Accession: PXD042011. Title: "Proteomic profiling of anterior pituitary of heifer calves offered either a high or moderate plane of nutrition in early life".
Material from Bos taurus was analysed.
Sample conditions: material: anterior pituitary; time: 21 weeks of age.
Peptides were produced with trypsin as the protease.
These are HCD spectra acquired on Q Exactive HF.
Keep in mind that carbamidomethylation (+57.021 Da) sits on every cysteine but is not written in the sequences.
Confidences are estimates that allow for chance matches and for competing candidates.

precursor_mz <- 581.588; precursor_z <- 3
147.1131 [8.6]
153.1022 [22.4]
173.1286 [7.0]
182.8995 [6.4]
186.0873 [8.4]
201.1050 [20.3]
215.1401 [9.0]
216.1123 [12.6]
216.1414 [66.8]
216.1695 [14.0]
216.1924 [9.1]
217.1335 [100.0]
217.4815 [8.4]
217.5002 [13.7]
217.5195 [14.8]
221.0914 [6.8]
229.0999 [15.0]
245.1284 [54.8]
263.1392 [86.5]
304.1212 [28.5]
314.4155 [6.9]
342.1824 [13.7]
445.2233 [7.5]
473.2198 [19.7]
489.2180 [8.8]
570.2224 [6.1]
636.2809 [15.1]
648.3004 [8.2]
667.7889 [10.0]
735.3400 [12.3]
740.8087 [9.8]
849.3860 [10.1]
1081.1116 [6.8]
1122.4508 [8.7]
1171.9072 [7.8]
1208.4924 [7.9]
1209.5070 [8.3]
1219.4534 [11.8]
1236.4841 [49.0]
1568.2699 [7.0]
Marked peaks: 201.1050 (internal-PM-CO), 217.1335 (a2), 229.0999 (internal-PM), 245.1284 (b2), 263.1392 (y2), 342.1824 (b3), 445.2233 (a4), 473.2198 (b4), 489.2180 (internal-PPMY), 636.2809 (b5), 648.3004 (y5), 735.3400 (y6), 740.8087 (b12++), 849.3860 (y7)
Match: FPPMYEENSRDNPF (near certain, 98%)
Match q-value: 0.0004
Protein match: Secretogranin-2 (SCG2, P20616)
Location: 165-178
Observed mass: 1741.742 Da